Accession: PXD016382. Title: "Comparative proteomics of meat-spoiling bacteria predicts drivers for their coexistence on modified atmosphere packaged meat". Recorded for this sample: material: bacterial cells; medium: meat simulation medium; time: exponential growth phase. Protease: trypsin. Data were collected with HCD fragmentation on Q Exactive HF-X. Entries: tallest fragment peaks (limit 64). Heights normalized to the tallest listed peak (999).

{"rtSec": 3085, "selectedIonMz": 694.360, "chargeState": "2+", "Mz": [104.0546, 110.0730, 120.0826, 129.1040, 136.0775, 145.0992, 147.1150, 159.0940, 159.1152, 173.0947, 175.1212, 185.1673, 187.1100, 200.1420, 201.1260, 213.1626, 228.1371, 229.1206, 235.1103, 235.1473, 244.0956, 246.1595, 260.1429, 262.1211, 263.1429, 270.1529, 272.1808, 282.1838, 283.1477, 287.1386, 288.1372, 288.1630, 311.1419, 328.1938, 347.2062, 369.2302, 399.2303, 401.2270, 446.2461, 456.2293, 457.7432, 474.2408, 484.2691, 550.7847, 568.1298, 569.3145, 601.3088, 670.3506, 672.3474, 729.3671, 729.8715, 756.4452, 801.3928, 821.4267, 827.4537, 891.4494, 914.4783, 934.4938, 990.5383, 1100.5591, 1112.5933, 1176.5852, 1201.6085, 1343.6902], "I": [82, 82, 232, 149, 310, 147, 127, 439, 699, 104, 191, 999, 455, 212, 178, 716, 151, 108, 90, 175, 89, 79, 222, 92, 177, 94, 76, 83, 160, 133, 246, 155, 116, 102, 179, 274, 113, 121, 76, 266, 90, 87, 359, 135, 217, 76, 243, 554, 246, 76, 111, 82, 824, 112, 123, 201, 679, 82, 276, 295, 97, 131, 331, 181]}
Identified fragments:
mz,ion
175.1212,y1 +R
246.1595,y2 +A
347.2062,y3 +T
484.2691,y4 +H
670.3506,y5 +W
801.3928,y6 +M
914.4783,y7 +L
457.7432,y7 2+
1100.5591,y8 +W
550.7847,y8 2+
1201.6085,y9 +T
601.3088,y9 2+
187.1100,b2 +SV
474.2408,b4 +TW
456.2293,b4-H2O
569.3145,b5-H2O
159.1152,a2
446.2461,a4
145.0992,int TA-CO
173.0947,int TA
201.1260,int VT
260.1429,int TW-CO
288.1372,int TW
104.0546,M immonium
110.0730,H immonium
159.0940,W immonium
Suggested sequence: SVTWLMWHTAR (near certain)
Modified residues: none
Chemical formula: C64H94N18O15S
Monoisotopic mass: 1386.6867 Da
Share of listed intensity explained: 50%
Bond coverage: 9 of 10
Source protein: DUF664 domain-containing protein (RAK27_10970, A0AAW9K374)
Taxon: Carnobacterium maltaromaticum
Neutral mass: 1386.705 Da
Order taken from the database: S1-V2